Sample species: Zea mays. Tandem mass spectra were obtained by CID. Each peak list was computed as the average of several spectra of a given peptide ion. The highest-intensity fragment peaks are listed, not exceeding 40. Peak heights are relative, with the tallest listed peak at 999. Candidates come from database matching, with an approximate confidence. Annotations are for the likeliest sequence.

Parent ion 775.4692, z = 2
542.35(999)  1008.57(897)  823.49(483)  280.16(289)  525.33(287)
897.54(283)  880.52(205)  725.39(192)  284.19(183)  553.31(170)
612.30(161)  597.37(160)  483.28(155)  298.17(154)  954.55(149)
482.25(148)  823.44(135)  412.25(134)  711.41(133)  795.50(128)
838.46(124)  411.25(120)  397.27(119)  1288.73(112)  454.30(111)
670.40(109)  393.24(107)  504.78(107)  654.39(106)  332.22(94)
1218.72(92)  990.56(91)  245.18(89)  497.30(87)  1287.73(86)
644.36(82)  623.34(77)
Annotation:
m/z 245.18: y2
m/z 332.22: y3
m/z 542.35: y5
m/z 670.40: y6
m/z 897.54: y9
m/z 954.55: y10
m/z 284.19: b3
m/z 397.27: b4
m/z 454.30: b5
m/z 525.33: b6
m/z 823.49: b10
m/z 880.52: b11
m/z 1008.57: b12
m/z 1218.72: b14
m/z 990.56: b12-H2O
m/z 1287.73: b15-H2O
m/z 795.50: a10
m/z 280.16: internal PLS-H2O
m/z 298.17: internal PLS
m/z 411.25: internal PLSL
m/z 1288.73: b15-H2O isotope
Sequences that fit:
1. VAILGAAGGIGQPLSLL (prob. 99%)
Modifications: none; Theoretical neutral mass: 1548.9239 Da; Matched intensity: 71%; Bond coverage: 11 of 16